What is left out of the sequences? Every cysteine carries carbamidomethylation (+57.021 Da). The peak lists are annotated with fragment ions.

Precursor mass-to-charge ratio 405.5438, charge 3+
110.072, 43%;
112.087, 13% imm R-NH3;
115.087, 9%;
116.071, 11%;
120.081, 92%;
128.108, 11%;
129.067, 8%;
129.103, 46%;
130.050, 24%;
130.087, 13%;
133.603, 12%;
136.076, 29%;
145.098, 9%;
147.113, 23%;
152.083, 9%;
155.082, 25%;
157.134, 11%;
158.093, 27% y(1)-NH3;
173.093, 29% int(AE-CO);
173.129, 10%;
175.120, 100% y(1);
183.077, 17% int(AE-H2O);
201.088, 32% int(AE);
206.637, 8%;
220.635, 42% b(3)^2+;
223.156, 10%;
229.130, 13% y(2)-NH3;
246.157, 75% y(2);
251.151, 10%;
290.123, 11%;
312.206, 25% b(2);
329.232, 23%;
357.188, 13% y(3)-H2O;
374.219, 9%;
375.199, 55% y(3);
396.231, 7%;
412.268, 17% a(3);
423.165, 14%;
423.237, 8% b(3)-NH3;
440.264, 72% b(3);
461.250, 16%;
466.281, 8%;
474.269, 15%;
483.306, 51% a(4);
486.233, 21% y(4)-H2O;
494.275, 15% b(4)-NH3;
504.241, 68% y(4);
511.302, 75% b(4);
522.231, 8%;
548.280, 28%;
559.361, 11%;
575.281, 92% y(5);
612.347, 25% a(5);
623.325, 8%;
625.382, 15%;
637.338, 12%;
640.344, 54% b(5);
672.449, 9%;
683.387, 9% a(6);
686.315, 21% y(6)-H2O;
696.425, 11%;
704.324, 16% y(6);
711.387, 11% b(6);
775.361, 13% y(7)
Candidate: [Acetyl]-RLQAEAEEAR [good]
Molecular formula: C49H83N17O19
Calculated monoisotopic mass: 1213.6051 Da
Precursor mass error: +3.7 ppm
Matched intensity: 62%
Protein: Laminin subunit beta-3 (LAMB3, Q13751)
Location: 961-970

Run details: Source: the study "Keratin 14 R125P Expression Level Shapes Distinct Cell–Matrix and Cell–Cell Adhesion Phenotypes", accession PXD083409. The material is from Homo sapiens. Enzyme: trypsin. Spectra were acquired on Q Exactive HF.